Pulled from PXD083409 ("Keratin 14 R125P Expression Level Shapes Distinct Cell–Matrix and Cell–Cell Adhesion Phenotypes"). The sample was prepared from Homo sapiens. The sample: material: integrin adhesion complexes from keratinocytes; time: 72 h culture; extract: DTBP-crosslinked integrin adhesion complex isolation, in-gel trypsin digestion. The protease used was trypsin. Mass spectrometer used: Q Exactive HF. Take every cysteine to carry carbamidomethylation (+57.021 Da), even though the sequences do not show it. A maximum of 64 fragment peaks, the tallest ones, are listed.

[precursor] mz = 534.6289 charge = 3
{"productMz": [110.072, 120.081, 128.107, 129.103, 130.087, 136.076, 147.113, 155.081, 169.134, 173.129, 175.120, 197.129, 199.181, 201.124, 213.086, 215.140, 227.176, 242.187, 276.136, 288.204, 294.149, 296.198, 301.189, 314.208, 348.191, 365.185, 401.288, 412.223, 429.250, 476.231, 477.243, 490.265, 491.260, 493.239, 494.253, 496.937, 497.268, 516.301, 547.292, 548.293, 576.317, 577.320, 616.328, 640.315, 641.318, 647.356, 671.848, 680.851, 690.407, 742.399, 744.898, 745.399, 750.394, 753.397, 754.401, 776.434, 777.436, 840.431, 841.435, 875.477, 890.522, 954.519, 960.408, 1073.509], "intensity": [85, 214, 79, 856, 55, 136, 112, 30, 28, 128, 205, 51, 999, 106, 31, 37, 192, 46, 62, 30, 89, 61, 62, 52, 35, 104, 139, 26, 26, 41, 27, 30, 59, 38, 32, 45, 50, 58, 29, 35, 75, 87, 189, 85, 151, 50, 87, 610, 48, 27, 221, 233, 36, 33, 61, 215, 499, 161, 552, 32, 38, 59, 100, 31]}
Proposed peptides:
* LKEAEREVMDLLR | secure, 99%
Elemental formula: C68H120N20O22S; Monoisotopic mass: 1600.8607 Da; Mass error: +2.6 ppm; Bond coverage: 7 of 12; Protein match: Laminin subunit gamma-1 (LAMC1, P11047); Residues: 1075-1087; Protein's organism: Homo sapiens; Stretches of unproven order: A4-V8, M9-D10
Fragment ions: 680.851 is y11^2+ | 745.399 is y12^2+ M+1 | 744.898 is y12^2+ | 175.120 is y1 | 616.328 is y10^2+ | 401.288 is y3 | 671.848 is y11-H2O^2+ | 647.356 is y5 | 497.268 is y12^3+ M+1 | 242.187 is b2 | 496.937 is y12^3+ | 288.204 is y2